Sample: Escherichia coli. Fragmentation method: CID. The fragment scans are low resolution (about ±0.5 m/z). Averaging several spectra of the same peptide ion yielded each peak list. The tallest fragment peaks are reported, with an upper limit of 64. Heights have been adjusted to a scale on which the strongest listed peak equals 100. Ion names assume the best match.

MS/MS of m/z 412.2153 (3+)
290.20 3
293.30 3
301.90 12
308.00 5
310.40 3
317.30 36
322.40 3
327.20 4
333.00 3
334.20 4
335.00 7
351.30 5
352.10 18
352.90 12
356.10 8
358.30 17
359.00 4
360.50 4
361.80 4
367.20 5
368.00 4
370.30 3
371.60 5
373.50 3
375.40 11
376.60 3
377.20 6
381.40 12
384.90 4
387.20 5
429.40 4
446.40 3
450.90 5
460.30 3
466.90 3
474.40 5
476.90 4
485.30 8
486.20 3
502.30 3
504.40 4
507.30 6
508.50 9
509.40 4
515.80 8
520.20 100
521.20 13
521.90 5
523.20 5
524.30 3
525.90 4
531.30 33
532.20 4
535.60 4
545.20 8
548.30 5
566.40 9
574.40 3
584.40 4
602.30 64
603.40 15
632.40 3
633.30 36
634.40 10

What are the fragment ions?
520.20 [y4] | 633.30 [y5] | 317.30 [y5++] | 381.40 [y7++] | 290.20 [b3] | 531.30 [b6] | 602.30 [b7] | 301.90 [b7++] | 358.30 [b8++] | 521.20 [y4 isotope] | 532.20 [b6 isotope] | 603.40 [b7 isotope] | 634.40 [y5 isotope]

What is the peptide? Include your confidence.
FAALAGAIDEEK
P(correct): 0.98
Other candidates: none found

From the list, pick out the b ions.
b3, b6, b7 and b8.